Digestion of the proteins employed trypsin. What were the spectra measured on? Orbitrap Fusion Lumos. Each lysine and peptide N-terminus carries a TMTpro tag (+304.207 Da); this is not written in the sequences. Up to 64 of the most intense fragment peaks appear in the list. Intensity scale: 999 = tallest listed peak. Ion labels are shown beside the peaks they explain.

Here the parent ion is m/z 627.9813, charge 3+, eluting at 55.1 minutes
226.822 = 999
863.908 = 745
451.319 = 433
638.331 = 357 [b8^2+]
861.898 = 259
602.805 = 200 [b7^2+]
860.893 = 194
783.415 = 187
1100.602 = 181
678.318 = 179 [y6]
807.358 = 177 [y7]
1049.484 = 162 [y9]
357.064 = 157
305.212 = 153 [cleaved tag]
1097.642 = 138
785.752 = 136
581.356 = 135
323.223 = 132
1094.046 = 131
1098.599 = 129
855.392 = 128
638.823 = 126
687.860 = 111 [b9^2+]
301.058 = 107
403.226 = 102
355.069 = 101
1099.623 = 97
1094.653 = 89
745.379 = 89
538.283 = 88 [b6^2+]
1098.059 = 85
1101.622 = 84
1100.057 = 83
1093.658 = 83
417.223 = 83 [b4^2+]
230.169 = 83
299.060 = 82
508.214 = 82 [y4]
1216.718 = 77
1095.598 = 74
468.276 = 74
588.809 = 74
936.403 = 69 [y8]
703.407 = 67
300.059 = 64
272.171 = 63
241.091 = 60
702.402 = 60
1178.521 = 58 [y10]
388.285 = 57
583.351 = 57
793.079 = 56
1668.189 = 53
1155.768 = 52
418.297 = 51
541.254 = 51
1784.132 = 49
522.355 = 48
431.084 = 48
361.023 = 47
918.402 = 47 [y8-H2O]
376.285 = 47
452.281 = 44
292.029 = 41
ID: RENELEEAVMSDR (very strong)
Mods: only the fixed ones; Elemental formula: C70[13C]7H129N21[15N]2O29S; Calculated mass: 1880.9223 Da; Explained intensity: 21%; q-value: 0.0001; Precursor neutral mass: 1880.922 Da; Order not fixed by the main ion series: R1-N3, M10-R13